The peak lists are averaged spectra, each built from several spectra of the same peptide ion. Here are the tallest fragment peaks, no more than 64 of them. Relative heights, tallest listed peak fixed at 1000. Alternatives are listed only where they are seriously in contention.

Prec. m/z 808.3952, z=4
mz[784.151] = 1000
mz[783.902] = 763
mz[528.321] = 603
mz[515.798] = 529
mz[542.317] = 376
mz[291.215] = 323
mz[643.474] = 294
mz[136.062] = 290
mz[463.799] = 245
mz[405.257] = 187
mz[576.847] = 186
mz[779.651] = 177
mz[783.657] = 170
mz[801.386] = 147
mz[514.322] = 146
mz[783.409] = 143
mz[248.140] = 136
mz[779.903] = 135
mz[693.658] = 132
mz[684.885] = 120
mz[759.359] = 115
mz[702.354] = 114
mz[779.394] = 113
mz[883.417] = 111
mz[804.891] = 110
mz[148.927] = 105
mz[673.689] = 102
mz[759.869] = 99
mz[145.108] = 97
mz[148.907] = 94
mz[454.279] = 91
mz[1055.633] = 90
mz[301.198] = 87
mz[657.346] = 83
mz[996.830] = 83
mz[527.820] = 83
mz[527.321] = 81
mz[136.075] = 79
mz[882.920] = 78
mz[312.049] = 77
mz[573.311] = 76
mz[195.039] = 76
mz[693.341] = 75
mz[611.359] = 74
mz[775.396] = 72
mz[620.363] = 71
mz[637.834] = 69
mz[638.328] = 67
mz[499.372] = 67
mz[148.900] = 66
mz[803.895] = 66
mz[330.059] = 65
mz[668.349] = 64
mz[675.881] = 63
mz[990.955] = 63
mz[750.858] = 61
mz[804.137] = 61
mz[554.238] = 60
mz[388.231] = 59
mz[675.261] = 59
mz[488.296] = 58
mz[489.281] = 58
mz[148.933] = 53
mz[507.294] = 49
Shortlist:
1) [+144.1021]-LLK[+144.1021]PGEEPSEYT[+79.9663]DEEDTK[+144.1021]DHNK[+144.1021] | 0.80
2) [+144.1021]-LLK[+144.1021]PGEEPS[+79.9663]EYTDEEDTK[+144.1021]DHNK[+144.1021] | 0.15
Positional isomers that this scan does not fully resolve.
Peaks accounted for (best match):
| m/z | ion |
|---|---|
| 784.151 | precursor-H3PO4^4 13C |
| 783.902 | precursor-H3PO4^4 |
| 528.321 | b7^2 |
| 515.798 | y6^2 |
| 542.317 | y3 |
| 291.215 | y1 |
| 643.474 | b3 |
| 463.799 | b6^2 |
| 405.257 | y2 |
| 576.847 | b8^2 |
| 801.386 | y11-H3PO4^2 |
| 684.885 | b10^2 |
| 702.354 | y9^2 |
| 883.417 | y12-H3PO4^2 13C |
| 759.869 | y10^2 |
| 145.108 | whole tag |
| 1055.633 | b7 |
| 657.346 | y4 |
| 136.075 | imm(Y) |
| 882.920 | y12-H3PO4^2 |
| 573.311 | y7^2 |
| 693.341 | y9-H2O^2 |
| 611.359 | b9-H2O^2 |
| 620.363 | b9^2 |
| 637.834 | y8^2 |
| 638.328 | y8^2 13C |
| 803.895 | precursor-H2O^4 |
| 675.881 | b10-H2O^2 |
| 990.955 | y14-H3PO4^2 |
| 750.858 | y10-H2O^2 |
| 804.137 | precursor-NH3^4 |
| 388.231 | y2-NH3 |
| 489.281 | internal DTK[+144.1021] |

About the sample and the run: The sample was obtained from Plasmodium falciparum. Which fragmentation method? HCD.